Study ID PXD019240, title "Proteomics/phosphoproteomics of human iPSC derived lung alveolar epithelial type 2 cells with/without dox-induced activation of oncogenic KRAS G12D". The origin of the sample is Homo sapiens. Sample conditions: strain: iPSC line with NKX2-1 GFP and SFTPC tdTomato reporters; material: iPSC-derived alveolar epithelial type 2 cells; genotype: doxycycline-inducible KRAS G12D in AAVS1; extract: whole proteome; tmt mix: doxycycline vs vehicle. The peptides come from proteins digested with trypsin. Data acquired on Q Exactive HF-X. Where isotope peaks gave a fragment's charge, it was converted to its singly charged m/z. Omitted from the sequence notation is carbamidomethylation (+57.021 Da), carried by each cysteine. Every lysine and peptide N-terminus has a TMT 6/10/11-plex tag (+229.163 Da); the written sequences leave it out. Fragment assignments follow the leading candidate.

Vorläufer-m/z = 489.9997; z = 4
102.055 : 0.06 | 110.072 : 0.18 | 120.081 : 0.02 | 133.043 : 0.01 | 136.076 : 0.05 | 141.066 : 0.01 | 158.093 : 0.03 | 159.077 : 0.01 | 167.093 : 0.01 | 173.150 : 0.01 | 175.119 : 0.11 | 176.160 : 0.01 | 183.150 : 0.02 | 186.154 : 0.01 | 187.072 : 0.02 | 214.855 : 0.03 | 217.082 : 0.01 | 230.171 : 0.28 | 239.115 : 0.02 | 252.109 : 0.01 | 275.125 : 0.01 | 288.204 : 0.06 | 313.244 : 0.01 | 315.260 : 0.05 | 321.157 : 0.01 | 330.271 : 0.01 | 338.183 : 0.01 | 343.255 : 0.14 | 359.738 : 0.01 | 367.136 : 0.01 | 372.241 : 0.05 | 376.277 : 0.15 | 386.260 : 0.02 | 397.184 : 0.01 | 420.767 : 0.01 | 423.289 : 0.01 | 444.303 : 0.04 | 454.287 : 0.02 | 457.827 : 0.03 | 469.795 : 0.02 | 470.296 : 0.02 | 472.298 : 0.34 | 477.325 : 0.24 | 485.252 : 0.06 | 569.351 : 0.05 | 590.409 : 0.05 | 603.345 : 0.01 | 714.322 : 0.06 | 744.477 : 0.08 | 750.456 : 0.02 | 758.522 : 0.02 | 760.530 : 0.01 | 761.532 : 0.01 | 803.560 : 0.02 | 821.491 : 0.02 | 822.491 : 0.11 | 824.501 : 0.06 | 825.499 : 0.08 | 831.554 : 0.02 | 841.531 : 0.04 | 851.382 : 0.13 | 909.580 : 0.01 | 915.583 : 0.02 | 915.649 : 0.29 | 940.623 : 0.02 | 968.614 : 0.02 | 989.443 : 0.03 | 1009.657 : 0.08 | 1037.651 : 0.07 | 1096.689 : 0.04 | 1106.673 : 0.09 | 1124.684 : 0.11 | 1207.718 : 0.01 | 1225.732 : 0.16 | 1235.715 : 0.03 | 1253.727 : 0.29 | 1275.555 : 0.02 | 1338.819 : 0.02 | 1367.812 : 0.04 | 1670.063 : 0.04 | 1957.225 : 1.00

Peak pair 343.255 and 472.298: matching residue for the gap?
That is a gap of 129.043, so it matches glutamate (E) (residue mass 129.043).

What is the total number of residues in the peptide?
Peptide length = 14 residues.

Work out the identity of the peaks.
y1 175.12
y2 338.18
y3 485.25
y5 714.32
y6 851.38
y10 1275.56
b1 343.26
b2 472.30
b3 569.35
y1-NH3 158.09
y2-NH3 321.16
b2-H2O 454.29
a1 315.26
a2 444.30
internal-HND 367.14
immonium E 102.06
immonium H 110.07
immonium F 120.08
immonium Y 136.08
intact tag 230.17

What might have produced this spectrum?
LEPLGETHHNDFYR, near certain

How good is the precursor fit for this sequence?
The theoretical m/z is 489.9996, which gives an error of +0.2 ppm.

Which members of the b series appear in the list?
b1, b2 and b3.

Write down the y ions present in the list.
y1, y2, y3, y5, y6 and y10.